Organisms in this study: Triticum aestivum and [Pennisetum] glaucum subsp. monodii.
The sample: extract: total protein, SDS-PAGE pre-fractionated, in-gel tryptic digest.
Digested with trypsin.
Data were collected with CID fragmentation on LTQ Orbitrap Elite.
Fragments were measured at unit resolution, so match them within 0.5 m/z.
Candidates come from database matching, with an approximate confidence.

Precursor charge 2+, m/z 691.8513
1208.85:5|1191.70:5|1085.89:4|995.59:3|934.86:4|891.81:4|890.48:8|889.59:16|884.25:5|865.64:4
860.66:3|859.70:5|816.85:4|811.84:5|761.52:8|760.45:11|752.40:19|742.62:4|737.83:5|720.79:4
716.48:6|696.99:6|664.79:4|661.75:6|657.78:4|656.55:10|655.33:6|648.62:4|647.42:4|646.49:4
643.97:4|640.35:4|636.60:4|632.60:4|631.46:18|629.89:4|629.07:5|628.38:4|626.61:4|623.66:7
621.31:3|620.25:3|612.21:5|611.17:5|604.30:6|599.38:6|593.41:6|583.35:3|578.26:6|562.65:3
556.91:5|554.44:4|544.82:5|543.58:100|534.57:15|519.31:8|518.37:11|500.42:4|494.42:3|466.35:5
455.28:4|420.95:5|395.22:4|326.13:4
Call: (-17.03)-QWPVEEIETLR
Confidence in the match: 0.50
Other candidates: (-17.03)-QWPVEELETLR (confidence 0.50)
Measured neutral mass: 1381.688 Da
Explained peaks under the best match: 518.37 = y4, 631.46 = y5 +I, 760.45 = y6 +E, 889.59 = y7 +E, 543.58 = y9(2+) +PV, 395.22 = b3 +(-17.03)-QWP, 494.42 = b4 +V, 752.40 = b6 +EE, 500.42 = y4-H2O, 534.57 = y9-H2O(2+), 1191.70 = b10-NH3, 466.35 = a4, 632.60 = y5 M+1, 890.48 = y7 M+1